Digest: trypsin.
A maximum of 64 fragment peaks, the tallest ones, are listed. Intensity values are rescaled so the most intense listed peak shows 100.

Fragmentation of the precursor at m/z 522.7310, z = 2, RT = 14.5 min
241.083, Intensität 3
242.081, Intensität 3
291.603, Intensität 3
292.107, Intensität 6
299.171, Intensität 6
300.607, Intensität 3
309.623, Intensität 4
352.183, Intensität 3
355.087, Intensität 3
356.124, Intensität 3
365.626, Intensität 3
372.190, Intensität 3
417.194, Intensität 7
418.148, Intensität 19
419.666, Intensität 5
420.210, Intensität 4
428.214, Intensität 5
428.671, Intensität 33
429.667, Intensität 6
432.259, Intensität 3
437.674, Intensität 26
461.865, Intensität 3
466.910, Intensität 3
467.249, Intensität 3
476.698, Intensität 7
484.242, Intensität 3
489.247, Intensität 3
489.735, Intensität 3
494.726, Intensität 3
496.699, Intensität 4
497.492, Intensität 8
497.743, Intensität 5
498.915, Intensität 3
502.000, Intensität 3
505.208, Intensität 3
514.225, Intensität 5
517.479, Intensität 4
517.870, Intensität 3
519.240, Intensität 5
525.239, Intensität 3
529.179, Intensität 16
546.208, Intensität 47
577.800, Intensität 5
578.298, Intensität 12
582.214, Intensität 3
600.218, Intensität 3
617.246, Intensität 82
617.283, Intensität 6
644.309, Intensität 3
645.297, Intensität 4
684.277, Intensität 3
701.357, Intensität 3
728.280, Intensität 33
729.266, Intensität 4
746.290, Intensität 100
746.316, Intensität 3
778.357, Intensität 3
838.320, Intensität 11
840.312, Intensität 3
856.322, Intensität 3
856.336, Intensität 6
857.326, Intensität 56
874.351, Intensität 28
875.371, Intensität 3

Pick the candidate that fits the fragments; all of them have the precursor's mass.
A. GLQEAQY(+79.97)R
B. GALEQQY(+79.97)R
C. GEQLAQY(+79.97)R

Option A: GLQEAQY(+79.97)R. Matched fragment ions of the b and y series: 8 for A, 2 for B and 4 for C.

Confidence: 0.99
Explained peaks:
m/z 299.171: b3+
m/z 300.607: y4-NH3++
m/z 418.148: y2+
m/z 428.214: b4+
m/z 428.671: y6-H2O++
m/z 437.674: y6++
m/z 514.225: p-NH3++
m/z 529.179: y3-NH3+
m/z 546.208: y3+
m/z 600.218: y4-NH3+
m/z 617.246: y4+
m/z 728.280: y5-H2O+
m/z 729.266: y5-NH3+
m/z 746.290: y5+
m/z 856.336: y6-H2O+
m/z 857.326: y6-NH3+
m/z 874.351: y6+